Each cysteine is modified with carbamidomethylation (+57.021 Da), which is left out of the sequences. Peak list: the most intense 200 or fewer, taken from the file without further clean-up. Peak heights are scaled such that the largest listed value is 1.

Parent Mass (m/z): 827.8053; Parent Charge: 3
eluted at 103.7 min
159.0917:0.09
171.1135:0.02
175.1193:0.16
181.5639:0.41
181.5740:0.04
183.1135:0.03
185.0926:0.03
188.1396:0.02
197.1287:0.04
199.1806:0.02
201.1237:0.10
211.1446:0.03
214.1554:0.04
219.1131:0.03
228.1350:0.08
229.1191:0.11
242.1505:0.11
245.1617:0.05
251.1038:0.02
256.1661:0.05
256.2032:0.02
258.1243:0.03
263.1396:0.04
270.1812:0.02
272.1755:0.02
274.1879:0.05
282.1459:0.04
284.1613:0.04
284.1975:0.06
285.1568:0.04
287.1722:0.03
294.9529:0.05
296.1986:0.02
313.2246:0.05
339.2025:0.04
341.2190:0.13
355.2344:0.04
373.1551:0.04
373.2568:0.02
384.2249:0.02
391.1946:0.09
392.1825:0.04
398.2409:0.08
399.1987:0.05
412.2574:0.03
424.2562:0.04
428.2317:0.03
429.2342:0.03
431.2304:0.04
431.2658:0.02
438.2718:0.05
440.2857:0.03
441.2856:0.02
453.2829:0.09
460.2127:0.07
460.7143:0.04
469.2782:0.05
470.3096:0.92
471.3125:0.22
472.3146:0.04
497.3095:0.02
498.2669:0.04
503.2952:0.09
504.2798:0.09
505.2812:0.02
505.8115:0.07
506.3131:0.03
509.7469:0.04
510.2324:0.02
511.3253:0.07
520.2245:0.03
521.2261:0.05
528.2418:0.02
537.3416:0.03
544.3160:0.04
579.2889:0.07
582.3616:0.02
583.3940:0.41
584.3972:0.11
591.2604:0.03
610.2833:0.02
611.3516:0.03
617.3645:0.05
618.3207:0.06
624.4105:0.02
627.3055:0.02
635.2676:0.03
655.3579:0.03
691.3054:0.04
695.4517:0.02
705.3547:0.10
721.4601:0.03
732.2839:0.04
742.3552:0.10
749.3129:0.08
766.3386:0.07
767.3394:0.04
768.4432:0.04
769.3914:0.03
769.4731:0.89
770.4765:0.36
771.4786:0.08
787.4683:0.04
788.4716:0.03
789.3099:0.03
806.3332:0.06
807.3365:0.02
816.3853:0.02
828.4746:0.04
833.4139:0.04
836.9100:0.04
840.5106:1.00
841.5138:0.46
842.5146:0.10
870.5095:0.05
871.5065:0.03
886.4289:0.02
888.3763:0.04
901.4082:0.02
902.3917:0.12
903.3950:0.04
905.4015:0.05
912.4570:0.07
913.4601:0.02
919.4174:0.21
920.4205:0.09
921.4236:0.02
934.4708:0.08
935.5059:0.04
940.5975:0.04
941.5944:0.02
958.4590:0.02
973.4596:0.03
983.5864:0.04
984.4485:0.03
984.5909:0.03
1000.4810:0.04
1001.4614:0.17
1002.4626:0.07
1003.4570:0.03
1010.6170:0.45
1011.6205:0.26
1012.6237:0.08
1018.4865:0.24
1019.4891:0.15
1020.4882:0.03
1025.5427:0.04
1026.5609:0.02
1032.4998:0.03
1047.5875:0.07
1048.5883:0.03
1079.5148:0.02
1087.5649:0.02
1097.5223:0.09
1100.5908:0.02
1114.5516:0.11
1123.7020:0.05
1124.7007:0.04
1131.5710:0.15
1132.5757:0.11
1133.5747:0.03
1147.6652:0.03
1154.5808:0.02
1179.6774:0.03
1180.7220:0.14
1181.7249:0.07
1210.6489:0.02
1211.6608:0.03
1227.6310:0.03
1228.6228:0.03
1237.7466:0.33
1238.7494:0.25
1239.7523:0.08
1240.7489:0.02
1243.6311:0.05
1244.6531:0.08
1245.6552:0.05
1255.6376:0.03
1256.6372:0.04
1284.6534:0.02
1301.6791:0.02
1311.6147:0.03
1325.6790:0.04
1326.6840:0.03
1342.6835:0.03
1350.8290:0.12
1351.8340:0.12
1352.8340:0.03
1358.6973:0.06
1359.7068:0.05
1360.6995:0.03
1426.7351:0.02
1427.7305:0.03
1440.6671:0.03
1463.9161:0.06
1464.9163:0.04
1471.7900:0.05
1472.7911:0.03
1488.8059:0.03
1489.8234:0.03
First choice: IDYENNK[+42.0106]VILGGLK[+42.0106]AWLPVVR
Posterior probability: 90%
Modified residues: acetylation on K7 and acetylation on K14
Formula: C116H185N29O31
Calculated monoisotopic mass: 2480.3791 Da
Error: +6.0 ppm
Backbone bonds with an ion: 19 of 20
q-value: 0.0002
From protein: Glutamine--fructose-6-phosphate aminotransferase [isomerizing] (GFA1, P14742)
Matched peaks:
immonium W	159.09
int LG	171.11
y1+	175.12
int PV	197.13
a2+	201.12
int LP	211.14
int K[+42.0106]A-CO	214.16
int LGG	228.14
b2+	229.12
int K[+42.0106]A	242.15
int LK[+42.0106]-CO	256.20
int AW	258.12
int K[+42.0106]V	270.18
y2+	274.19
int LK[+42.0106]	284.20
int NK[+42.0106]	285.16
int PVV	296.20
int GLK[+42.0106]	341.22
int LK[+42.0106]A	355.23
y3+	373.26
int NK[+42.0106]V	384.22
b3+	392.18
int GGLK[+42.0106]	398.24
int NNK[+42.0106]	399.20
int GLK[+42.0106]A	412.26
int K[+42.0106]AW	428.23
y4-NH3+	453.28
b7++	460.21
b7++ M+1	460.71
y4+	470.31
y4+ M+1	471.31
y4+ M+2	472.31
int NK[+42.0106]VI	497.31
int NNK[+42.0106]V	498.27
y8++	505.81
y8++ M+1	506.31
b8++	509.75
b4+	521.23
int ENNK[+42.0106]	528.24
y5+	583.39
y5+ M+1	584.40
b5+	635.27
b6-NH3+	732.28
b6+	749.31
y6+	769.47
y6+ M+1	770.48
y6+ M+2	771.48
y7+	840.51
y7+ M+1	841.51
y7+ M+2	842.51
b7-H2O+	901.41
b7-NH3+	902.39
b7-NH3+ M+1	903.40
b7+	919.42
b7+ M+1	920.42
b7+ M+2	921.42
b8-H2O+	1000.48
b8-NH3+	1001.46
b8-NH3+ M+1	1002.46
b8-NH3+ M+2	1003.46
y8+	1010.62
y8+ M+1	1011.62
y8+ M+2	1012.62
b8+	1018.49
b8+ M+1	1019.49
b8+ M+2	1020.49
b9-NH3+	1114.55
y9+	1123.70
y9+ M+1	1124.70
b9+	1131.57
b9+ M+1	1132.58
b9+ M+2	1133.57
y10+	1180.72
y10+ M+1	1181.72
b10-NH3+	1227.63
y11+	1237.75
y11+ M+1	1238.75
y11+ M+2	1239.75
y11+ M+3	1240.75
b10+	1244.65
b10+ M+1	1245.66
b11-NH3+	1284.65
b11+	1301.68
y12+	1350.83
y12+ M+1	1351.83
y12+ M+2	1352.83
b12+	1358.70
b12+ M+1	1359.71
b12+ M+2	1360.70
y13+	1463.92
y13+ M+1	1464.92
b13+	1471.79
b13+ M+1	1472.79

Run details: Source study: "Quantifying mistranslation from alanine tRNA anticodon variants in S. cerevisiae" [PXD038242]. Biological source: Saccharomyces cerevisiae. Sample details: material: cells; medium: medium lacking leucine and uracil. Proteins were digested with trypsin. Mass spectrometer Orbitrap Eclipse, fragmentation HCD.